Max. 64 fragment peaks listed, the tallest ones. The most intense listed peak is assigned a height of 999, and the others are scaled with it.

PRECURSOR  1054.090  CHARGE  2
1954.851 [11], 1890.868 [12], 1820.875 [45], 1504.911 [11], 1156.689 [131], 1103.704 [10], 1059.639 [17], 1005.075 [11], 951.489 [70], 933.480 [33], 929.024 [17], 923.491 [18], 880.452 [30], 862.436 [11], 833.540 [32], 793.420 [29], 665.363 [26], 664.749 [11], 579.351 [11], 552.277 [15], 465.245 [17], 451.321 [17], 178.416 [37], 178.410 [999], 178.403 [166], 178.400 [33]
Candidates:
1. [TMTpro]-C[Carbamidomethyl]SIQSAPPEPATLK[TMTpro] - 99%
Modifications: a TMTpro tag on the N-terminus, carbamidomethylation on C1 and a TMTpro tag on K14; Molecular formula: C80[13C]14H157N19[15N]4O28S; Bonds covered: 9 of 13; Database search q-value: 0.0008; Source protein: Calpastatin (CAST, P20810); Residues: 413-426; Measured neutral mass: 2106.165 Da; Cleavage: one end was not made by the enzyme; Order not fixed by the main ion series: P8-E9, P10-L13
Fragment assignments: y1 +K[TMTpro] 451.321, y5 833.540, y7 +PE 1059.639, y8 +P 1156.689, b1 +[TMTpro]-C[Carbamidomethyl] 465.245, b2 +S 552.277, b3 +I 665.363, b4 +Q 793.420, b5 +S 880.452, b6 +A 951.489, b5-H2O 862.436, b6-H2O 933.480, a6 923.491

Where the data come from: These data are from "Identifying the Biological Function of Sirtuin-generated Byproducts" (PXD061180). Taxon: Homo sapiens. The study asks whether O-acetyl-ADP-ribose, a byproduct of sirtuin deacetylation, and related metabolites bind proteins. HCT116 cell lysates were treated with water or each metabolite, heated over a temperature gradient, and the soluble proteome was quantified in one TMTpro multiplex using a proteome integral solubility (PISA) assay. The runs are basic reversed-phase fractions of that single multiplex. Conditions of this sample: strain: HCT116; material: cell lysate; extract: soluble fraction after 48-58 °C heat gradient; multiplexed treatments: water control, O-acetyl-ADP-ribose, ADP-ribose, nicotinamide, NAD, AMP (1 mM each). Proteins were digested with trypsin. Instrument: Orbitrap Fusion Lumos; fragmentation: HCD.